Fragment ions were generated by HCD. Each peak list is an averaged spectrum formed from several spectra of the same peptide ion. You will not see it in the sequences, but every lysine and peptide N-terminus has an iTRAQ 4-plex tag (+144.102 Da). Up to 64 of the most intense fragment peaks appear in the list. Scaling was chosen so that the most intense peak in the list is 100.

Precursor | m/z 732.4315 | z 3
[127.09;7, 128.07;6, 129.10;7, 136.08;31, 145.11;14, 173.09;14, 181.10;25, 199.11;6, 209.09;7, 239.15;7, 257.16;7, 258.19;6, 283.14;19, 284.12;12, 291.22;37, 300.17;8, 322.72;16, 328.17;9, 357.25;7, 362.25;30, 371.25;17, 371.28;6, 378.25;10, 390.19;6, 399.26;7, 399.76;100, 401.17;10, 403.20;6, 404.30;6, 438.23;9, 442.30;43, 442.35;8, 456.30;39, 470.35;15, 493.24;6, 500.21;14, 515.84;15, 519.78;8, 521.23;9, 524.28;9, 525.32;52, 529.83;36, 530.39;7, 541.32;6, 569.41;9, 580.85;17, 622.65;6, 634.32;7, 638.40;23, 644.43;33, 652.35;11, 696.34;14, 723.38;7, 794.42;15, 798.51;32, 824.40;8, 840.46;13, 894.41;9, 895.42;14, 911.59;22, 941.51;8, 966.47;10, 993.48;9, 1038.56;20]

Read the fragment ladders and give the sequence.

Precursor neutral mass is 2194.273 Da (m/z 732.4315, charge state 3+).

y series, reading in from the C-terminus, initial value water plus a proton (19.018):
y1 291.22: +272.20 = K(+144.10)
y2 362.25: +71.03 = A
y3 525.32: +163.07 = Y
y4 638.40: +113.08 = L/I
y6 840.46: +202.06 = a gap that could be A + M, or C + V, or D + S
y7 941.51: +101.05 = T
y8 1038.56: +97.05 = P
Subtracting the last y ion from MH+: 1156.72 = a gap, not read here

For the b series, read from the N-terminus and start from a proton (1.007):
b1 258.19: +257.18 = L/I with the terminal +144.10
b2 530.39: +272.20 = K(+144.10)
b3 644.43: +114.04 = N
b5 798.51: +154.08 = a gap that could be G + P
b6 911.59: +113.08 = L/I

Between the cleavages of b 911.59 and y 1038.56, by the precursor mass: 246.14 = a gap that could be F + V

Sequence with mass gaps: LKN<154.08>L<246.14>PT<202.06>LYAK. Any L could be I.

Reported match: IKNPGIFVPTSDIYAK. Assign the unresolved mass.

154.08 Da is PG, whose residues add up to 154.074.
246.14 Da is FV, whose residues add up to 246.137.
202.06 Da is SD, whose residues add up to 202.059.
Its calculated mass is 2194.273 Da, and the precursor gives 2194.273.

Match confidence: 99%
Identified fragments:
136.08: Imm-Y
145.11: tag ion
181.10: internal-PT-H2O
199.11: internal-PT
258.19: b1
291.22: y1
322.72: b3++
362.25: y2
371.25: b4++
399.76: b5++
401.17: internal-PTSD
456.30: b6++
519.78: y8++
525.32: y3
529.83: b7++
530.39: b2
541.32: internal-KNPG
638.40: y4
644.43: b3
798.51: b5
840.46: y6
911.59: b6
941.51: y7
1038.56: y8